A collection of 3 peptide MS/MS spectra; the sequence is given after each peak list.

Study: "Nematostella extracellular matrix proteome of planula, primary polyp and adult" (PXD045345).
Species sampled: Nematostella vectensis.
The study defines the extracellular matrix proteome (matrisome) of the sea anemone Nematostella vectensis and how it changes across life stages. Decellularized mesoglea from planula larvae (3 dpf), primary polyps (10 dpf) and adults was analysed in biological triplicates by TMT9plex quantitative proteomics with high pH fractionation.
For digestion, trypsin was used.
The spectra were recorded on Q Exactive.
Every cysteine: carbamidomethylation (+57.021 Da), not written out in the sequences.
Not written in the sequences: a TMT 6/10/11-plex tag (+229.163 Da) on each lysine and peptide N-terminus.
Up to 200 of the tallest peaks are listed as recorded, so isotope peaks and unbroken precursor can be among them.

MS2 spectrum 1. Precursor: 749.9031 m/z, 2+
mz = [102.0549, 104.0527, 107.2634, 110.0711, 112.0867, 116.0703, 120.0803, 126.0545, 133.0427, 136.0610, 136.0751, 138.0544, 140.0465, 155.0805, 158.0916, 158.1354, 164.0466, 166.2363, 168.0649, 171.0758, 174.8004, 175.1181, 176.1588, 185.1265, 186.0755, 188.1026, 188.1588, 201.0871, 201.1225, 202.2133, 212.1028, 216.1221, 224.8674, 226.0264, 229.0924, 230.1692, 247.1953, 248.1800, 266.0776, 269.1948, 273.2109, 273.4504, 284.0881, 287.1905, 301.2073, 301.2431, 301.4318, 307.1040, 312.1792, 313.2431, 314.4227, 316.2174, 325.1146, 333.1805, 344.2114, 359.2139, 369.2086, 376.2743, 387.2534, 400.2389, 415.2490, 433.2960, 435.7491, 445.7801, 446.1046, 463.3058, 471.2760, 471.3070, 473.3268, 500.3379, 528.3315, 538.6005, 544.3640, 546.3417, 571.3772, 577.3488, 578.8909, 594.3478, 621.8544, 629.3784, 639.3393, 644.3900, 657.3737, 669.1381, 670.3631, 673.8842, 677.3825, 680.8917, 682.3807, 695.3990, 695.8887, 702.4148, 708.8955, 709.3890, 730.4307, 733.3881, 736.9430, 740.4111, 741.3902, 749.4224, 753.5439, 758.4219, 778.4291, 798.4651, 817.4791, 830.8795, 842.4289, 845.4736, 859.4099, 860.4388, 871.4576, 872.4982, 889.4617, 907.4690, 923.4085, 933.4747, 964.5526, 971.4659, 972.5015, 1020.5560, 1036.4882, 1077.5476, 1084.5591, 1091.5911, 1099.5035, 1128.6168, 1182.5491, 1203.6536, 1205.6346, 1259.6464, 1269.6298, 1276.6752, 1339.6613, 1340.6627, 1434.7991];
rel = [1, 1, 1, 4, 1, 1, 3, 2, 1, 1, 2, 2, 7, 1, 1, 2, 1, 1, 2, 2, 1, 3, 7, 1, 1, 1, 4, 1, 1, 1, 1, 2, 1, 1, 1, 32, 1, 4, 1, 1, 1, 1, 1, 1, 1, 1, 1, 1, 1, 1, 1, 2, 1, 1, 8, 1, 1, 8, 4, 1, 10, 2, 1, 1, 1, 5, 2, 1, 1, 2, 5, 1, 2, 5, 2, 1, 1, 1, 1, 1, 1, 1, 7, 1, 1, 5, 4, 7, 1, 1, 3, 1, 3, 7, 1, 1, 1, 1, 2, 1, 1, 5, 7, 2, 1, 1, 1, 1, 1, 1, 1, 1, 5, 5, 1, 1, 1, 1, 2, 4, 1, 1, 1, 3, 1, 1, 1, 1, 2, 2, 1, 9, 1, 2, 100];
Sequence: NALETMM(ox)SK, 0.99
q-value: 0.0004; From protein: Dedicator of cytokinesis 1 (NEMVEDRAFT_v1g159083, A7RIE1); Precursor neutral mass: 1497.792 Da; Residues the ladder does not order: none
Labelled peaks: 102.0549 immonium E; 104.0527 immonium M; 230.1692 cleaved tag; 316.2174 a1; 344.2114 b1; 376.2743 y1; 387.2534 a2; 415.2490 b2; 463.3058 y2; 500.3379 a3; 528.3315 b3; 546.3417 y3-64; 629.3784 a4; 657.3737 b4; 677.3825 y4-64; 730.4307 a5; 740.4111 b5-18; 758.4219 b5; 778.4291 y5-64; 842.4289 y5; 871.4576 b6-18; 889.4617 b6; 907.4690 y6-64; 971.4659 y6; 972.5015 b7-64; 1020.5560 y7-64; 1036.4882 b7; 1084.5591 y7; 1091.5911 y8-64

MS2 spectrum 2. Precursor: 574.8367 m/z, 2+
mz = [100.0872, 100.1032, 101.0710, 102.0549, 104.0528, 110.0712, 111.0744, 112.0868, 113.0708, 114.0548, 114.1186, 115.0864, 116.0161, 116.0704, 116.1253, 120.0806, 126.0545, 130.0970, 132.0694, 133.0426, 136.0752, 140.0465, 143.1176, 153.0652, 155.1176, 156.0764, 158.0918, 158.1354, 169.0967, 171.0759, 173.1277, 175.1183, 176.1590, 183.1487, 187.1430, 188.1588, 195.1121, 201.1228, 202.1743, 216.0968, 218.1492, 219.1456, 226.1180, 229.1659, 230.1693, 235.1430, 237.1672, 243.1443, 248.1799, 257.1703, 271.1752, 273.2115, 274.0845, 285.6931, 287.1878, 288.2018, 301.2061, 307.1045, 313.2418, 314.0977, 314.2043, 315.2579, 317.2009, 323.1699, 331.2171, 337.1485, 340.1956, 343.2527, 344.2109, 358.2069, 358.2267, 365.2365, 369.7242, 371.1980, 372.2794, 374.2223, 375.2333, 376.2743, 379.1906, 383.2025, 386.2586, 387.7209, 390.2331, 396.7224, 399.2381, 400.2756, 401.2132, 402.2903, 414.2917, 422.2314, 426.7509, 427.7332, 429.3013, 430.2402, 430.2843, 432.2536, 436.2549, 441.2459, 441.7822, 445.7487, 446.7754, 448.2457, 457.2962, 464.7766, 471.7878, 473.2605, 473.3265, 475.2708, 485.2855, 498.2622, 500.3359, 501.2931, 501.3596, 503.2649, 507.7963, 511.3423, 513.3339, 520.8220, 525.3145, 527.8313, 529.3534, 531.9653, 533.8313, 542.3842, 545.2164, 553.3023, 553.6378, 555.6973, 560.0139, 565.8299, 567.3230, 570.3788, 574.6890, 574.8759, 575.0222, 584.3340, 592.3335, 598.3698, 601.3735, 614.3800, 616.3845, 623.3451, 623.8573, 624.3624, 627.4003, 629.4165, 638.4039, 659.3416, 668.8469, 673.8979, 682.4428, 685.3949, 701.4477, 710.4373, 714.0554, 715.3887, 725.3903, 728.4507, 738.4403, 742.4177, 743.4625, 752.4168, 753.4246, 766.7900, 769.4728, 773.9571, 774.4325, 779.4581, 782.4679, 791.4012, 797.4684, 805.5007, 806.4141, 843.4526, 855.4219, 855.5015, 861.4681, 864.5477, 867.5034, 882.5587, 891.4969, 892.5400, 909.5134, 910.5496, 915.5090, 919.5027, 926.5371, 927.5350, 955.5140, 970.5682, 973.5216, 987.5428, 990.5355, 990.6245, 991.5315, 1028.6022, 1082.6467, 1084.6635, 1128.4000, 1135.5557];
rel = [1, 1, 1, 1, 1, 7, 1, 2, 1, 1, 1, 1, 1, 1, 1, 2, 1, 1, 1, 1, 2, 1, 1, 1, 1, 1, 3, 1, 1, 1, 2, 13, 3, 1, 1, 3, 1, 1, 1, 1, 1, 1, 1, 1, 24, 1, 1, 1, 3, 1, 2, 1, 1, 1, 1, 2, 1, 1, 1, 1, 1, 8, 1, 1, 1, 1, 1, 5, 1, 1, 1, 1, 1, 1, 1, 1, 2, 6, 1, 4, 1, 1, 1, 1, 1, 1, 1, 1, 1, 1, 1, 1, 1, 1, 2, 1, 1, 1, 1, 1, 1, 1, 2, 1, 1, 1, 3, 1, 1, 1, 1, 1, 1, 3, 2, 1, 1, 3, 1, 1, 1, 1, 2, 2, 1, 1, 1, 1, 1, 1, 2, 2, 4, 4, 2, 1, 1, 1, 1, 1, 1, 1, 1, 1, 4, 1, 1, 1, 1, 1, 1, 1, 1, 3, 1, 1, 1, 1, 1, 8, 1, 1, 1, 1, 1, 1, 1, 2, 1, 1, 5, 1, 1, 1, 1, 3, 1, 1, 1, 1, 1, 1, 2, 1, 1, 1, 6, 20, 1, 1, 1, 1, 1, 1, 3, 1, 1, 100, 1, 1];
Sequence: IGGLGM(ox)SIR, 0.99
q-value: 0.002; From protein: PDZ domain-containing protein (NEMVEDRAFT_v1g212569, A7SHZ9); Precursor neutral mass: 1147.659 Da; Residues the ladder does not order: none
Labelled peaks: 104.0528 immonium M; 112.0868 immonium R-17; 158.0918 y1-17; 175.1183 y1; 230.1693 cleaved tag; 271.1752 y2-17; 288.2018 y2; 315.2579 a1; 343.2527 b1; 358.2069 y3-17; 372.2794 a2; 375.2333 y3; 400.2756 b2; 429.3013 a3; 457.2962 b3; 542.3842 a4; 565.8299 parent-18(2+); 570.3788 b4; 627.4003 b5; 685.3949 y7-64; 710.4373 b6-64; 742.4177 y8-64; 774.4325 b6; 797.4684 b7-64; 806.4141 y8; 843.4526 b7-18; 861.4681 b7; 910.5496 b8-64

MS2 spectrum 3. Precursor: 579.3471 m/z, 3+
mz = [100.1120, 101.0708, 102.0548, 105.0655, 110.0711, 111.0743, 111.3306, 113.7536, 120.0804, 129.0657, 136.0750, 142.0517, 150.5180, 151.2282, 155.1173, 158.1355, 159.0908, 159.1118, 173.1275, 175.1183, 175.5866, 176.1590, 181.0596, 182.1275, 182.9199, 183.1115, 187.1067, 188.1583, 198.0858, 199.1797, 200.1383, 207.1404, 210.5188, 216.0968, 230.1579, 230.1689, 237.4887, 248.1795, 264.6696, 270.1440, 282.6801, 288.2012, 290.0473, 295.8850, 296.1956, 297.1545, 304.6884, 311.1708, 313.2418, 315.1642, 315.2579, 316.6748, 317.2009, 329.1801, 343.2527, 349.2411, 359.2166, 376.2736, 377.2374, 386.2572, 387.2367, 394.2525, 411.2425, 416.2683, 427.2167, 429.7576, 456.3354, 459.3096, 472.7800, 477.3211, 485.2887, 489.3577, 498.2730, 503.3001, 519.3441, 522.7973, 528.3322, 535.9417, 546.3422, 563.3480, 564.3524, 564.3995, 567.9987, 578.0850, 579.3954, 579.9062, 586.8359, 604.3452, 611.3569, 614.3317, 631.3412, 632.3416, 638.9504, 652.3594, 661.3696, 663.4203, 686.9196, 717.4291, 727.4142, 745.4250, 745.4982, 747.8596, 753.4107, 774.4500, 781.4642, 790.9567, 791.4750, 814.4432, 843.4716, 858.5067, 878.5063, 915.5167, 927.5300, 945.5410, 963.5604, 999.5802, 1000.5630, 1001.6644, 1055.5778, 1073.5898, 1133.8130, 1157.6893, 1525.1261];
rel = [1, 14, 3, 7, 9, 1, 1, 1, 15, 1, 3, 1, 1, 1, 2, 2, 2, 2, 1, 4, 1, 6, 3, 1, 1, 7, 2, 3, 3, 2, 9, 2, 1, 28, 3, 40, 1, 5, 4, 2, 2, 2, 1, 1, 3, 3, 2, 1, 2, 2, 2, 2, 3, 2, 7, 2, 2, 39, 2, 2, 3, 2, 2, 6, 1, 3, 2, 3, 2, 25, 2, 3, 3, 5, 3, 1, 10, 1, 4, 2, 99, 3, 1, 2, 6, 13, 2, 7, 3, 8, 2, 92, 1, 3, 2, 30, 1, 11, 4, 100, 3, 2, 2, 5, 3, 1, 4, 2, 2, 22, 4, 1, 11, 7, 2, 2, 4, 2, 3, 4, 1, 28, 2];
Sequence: SVSEILSQVSTK, 0.90
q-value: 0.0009; From protein: Thrombospondin (M4LY86); Precursor neutral mass: 1735.019 Da; Residues the ladder does not order: none
Labelled peaks: 101.0708 immonium Q; 102.0548 immonium E; 159.1118 VS-28 internal; 187.1067 VS internal; 198.0858 SQ-18 internal; 216.0968 SQ internal; 230.1579 y2-18(2+); 230.1689 cleaved tag; 282.6801 y3(2+); 297.1545 SQV-18 internal; 311.1708 LSQ-18 internal; 315.1642 SQV internal; 317.2009 b1; 329.1801 LSQ internal; 376.2736 y1; 387.2367 y5-18(2+); 416.2683 b2; 459.3096 y2-18; 477.3211 y2; 485.2887 b3-18; 503.3001 b3; 546.3422 y3-18; 564.3524 y3; 604.3452 a4; 614.3317 b4-18; 632.3416 b4; 652.3594 y10-17(2+); 663.4203 y4; 717.4291 a5; 727.4142 b5-18; 745.4250 b5; 774.4500 y5-17; 791.4750 y5; 858.5067 b6; 878.5063 y6; 927.5300 b7-18; 945.5410 b7; 1055.5778 b8-18; 1073.5898 b8